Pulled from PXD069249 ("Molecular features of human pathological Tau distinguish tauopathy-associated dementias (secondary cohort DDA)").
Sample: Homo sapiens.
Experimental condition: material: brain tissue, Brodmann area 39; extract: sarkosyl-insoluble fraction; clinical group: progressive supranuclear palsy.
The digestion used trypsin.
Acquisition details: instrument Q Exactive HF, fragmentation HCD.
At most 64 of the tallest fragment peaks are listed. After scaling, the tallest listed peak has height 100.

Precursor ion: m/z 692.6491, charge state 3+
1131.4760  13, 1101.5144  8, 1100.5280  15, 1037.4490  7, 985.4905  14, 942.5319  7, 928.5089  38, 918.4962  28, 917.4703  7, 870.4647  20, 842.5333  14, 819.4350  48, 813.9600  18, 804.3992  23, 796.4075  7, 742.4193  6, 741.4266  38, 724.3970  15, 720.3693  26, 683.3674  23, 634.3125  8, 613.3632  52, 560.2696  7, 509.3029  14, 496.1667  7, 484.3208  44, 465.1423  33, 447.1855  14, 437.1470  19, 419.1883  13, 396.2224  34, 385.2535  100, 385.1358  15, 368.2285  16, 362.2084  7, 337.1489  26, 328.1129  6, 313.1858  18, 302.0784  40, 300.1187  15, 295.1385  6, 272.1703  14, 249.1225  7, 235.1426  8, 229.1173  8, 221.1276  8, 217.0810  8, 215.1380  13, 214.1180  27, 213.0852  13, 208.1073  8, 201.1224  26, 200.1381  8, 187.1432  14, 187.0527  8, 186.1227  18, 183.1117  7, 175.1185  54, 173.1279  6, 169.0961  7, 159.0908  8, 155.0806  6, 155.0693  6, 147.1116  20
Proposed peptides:
#1 ESTFLDEGPDDEQEVPLR [0.99]
Modifications: none | Calculated mass: 2074.9331 Da | Matched intensity: 38% | Backbone bonds with an ion: 9 of 17 | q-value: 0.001 | Protein match: Microtubule-associated protein 1A (MAP1A, P78559) | Residues: 1726-1743 | Organism: Homo sapiens | Order taken from the database: E1-S2, T3-P9, P16-L17
Labelled peaks: 175.1185 y_1 | 217.0810 b_2 | 300.1187 b_3-H2O | 328.1129 internal PDD | 362.2084 y_6-H2O++ | 368.2285 y_3-NH3 | 385.1358 internal GPDD | 385.2535 y_3 | 447.1855 b_4-H2O | 484.3208 y_4 | 560.2696 b_5-H2O | 613.3632 y_5 | 724.3970 y_6-NH3 | 741.4266 y_6 | 870.4647 y_7 | 985.4905 y_8 | 1100.5280 y_9